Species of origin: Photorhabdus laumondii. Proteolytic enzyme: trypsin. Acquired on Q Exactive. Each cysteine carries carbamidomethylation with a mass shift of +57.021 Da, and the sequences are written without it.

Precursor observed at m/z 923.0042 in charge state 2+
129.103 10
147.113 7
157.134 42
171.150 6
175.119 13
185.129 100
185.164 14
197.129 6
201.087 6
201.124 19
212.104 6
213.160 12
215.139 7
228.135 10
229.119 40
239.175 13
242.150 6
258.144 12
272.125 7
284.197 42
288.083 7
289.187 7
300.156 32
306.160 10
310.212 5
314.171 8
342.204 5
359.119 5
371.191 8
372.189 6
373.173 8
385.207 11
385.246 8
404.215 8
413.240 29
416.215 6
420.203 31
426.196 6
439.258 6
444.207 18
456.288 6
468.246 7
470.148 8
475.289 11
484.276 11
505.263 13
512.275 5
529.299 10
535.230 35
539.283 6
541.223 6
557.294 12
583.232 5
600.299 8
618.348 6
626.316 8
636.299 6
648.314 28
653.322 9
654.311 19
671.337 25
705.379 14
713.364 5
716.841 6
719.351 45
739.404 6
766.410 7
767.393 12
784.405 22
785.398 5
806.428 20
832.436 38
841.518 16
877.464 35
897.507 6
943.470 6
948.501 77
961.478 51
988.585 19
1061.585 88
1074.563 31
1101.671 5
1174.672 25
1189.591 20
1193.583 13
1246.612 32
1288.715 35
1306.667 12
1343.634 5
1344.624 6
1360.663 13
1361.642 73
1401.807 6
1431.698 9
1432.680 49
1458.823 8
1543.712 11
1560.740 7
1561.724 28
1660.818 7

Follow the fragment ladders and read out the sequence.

Precursor neutral mass is 1843.994 Da (m/z 923.0042, charge state 2+).

With water plus a proton (19.018) as the starting point, the y ladder from the C-terminus reads:
y1 147.113: +128.095 = K
y3 289.187: +142.074 = perhaps A + A
y4 404.215: +115.028 = D
y5 505.263: +101.048 = T
y6 618.348: +113.085 = L/I
y7 705.379: +87.031 = S
y8 806.428: +101.049 = T
y9 877.464: +71.036 = A
y10 948.501: +71.037 = A
y11 1061.585: +113.084 = L/I
y12 1174.672: +113.087 = L/I
y13 1288.715: +114.043 = N
y14 1401.807: +113.092 = L/I
y15 1458.823: +57.016 = G
The last y ion falls 386.18 short of MH+, which corresponds to an unassigned stretch

b series read N-terminus first; origin at a proton (1.007):
b2 185.129: +184.122 = a gap, perhaps A + L/I
b3 300.156: +115.027 = D
b5 444.207: +144.051 = a gap, perhaps G + S
b6 557.294: +113.087 = L/I
b7 671.337: +114.043 = N
b9 897.507: +226.170 = perhaps L/I + L/I

Joining the ladders at b 300.156 and y 1458.823: 87.03 = S

Together the steps give [184.122 Da]DSGLNLLAATSLTD[142.074 Da]K, with each open stretch written as its mass. I and L are not distinguished.

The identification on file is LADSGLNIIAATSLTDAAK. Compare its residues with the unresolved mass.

184.122: LA, 184.121 by calculation
142.074: AA, 142.074 by calculation
Its calculated mass is 1843.989 Da, and the precursor gives 1843.994.

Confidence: very high, 99%
What each peak is: 147.113 y1, 289.187 y3, 404.215 y4, 505.263 y5, 618.348 y6, 705.379 y7, 806.428 y8, 877.464 y9, 948.501 y10, 1061.585 y11, 1174.672 y12, 1288.715 y13, 1401.807 y14, 1458.823 y15, 185.129 b2, 300.156 b3, 444.207 b5, 557.294 b6, 671.337 b7, 897.507 b9, 129.103 y1-H2O, 201.124 y2-NH3, 426.196 b5-H2O, 539.283 b6-H2O, 653.322 b7-H2O, 654.311 b7-NH3, 766.410 b8-H2O, 767.393 b8-NH3, 157.134 a2, 416.215 a5, 529.299 a6, 197.129 internal-LT-H2O, 215.139 internal-LT, 228.135 internal-LN, 258.144 internal-SGL, 372.189 internal-SGLN, 373.173 internal-DSGL